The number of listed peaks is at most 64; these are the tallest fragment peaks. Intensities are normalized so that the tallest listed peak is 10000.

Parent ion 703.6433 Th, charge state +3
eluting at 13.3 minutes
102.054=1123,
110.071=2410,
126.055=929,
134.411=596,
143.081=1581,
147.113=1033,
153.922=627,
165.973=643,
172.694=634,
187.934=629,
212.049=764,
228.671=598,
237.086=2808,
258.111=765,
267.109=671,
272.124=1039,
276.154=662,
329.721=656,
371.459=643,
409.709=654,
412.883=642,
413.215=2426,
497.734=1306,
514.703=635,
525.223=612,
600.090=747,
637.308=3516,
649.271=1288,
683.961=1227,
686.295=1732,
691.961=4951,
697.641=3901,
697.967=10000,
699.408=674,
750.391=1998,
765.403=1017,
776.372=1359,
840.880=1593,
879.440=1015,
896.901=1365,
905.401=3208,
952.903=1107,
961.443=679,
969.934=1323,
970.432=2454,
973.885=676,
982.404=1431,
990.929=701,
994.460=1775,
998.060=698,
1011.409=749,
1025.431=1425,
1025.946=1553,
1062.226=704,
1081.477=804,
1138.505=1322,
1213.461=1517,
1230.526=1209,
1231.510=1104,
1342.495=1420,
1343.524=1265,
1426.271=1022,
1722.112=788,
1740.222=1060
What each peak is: 102.054 is immonium E; 110.071 is immonium H; 143.081 is a_1; 147.113 is y_1; 258.111 is EQ internal; 267.109 is HE internal; 272.124 is a_2; 276.154 is y_2; 413.215 is y_3; 497.734 is y_8^2+; 637.308 is y_5; 697.641 is parent-18^3+; 697.967 is parent-17^3+; 750.391 is y_6; 776.372 is y_13^2+; 840.880 is y_14^2+; 879.440 is y_7; 896.901 is y_15-17^2+; 905.401 is y_15^2+; 969.934 is y_16^2+; 970.432 is y_16^2+ 13C; 994.460 is y_8; 1011.409 is b_8-17; 1081.477 is y_9; 1138.505 is y_10; 1213.461 is b_10-17; 1342.495 is b_11-17
Best hit: (ac)-QEEEREQGSDEISHHEK
Certainty: very high, 99%
Calculated mass: 2107.9043 Da
Error: +1.8 ppm
Explained intensity: 57%
Backbone bonds with an ion: 13 of 16
Source protein: Caldesmon (CALD1, Q05682)
Residues: 240-256
Species: Homo sapiens
Neutral mass: 2107.908 Da
Stretches of unproven order: R5-Q7, S13-H14

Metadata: Organism: Homo sapiens. Protein cleavage by trypsin. Precursors were fragmented using HCD.